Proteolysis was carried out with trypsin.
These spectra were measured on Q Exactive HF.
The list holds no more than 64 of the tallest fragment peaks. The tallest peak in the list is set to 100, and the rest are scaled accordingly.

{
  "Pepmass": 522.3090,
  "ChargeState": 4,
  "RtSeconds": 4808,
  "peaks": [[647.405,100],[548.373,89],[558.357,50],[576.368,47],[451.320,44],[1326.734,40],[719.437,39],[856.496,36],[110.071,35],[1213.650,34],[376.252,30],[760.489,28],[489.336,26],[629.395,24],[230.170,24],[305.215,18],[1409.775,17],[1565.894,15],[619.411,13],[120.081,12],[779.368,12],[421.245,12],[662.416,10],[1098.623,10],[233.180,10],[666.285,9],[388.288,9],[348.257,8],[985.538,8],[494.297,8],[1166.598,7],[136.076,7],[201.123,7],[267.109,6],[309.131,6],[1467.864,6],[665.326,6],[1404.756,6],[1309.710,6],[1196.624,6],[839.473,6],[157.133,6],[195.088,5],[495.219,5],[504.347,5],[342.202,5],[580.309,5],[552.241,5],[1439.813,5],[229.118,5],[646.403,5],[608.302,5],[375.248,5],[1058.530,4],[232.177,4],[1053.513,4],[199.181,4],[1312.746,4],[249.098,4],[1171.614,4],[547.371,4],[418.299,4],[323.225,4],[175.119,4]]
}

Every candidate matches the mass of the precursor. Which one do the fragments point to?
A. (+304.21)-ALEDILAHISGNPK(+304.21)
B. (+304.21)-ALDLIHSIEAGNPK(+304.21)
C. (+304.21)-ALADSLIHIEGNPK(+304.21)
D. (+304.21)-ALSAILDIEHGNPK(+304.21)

(+304.21)-ALSAILDIEHGNPK(+304.21), candidate D.

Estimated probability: 0.99
Ion assignments: 110.071 = H immonium, 195.088 = internal-HG, 201.123 = internal-LS, 229.118 = internal-LD, 249.098 = internal-EH-H2O, 267.109 = internal-EH, 305.215 = tag ion, 309.131 = internal-HGN, 342.202 = internal-ILD, 348.257 = a1, 376.252 = b1, 451.320 = y1, 489.336 = b2, 495.219 = internal-DIEH, 548.373 = y2, 558.357 = b3-H2O, 576.368 = b3, 619.411 = a4, 629.395 = b4-H2O, 647.405 = b4, 662.416 = y3, 719.437 = y4, 760.489 = b5, 839.473 = y5-NH3, 856.496 = y5, 985.538 = y6, 1098.623 = y7, 1196.624 = y8-NH3, 1213.650 = y8, 1309.710 = y9-NH3, 1326.734 = y9, 1439.813 = y10